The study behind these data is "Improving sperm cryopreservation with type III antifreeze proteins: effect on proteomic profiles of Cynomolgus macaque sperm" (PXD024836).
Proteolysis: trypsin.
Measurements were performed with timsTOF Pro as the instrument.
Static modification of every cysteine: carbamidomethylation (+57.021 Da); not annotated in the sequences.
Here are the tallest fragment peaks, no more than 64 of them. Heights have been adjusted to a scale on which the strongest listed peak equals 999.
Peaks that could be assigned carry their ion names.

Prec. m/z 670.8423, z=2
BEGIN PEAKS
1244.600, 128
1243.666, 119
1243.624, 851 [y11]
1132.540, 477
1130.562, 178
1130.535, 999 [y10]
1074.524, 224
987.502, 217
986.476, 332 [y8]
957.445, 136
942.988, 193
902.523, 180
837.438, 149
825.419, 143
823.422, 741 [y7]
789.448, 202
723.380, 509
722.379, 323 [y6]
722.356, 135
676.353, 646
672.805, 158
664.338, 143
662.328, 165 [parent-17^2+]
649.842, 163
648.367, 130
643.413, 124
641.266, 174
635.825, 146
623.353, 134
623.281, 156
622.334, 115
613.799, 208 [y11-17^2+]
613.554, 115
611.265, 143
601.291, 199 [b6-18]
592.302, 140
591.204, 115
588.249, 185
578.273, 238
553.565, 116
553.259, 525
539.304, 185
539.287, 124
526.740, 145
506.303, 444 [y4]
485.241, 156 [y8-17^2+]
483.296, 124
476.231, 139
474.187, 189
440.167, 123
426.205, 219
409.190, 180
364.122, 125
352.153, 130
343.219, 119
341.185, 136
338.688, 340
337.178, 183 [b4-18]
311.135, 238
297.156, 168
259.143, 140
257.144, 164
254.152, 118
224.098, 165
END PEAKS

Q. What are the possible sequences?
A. PLGSYTTDFLAR (prob. 0.99)

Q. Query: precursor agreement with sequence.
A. Error in ppm: -5.3 (calculated m/z 670.8459).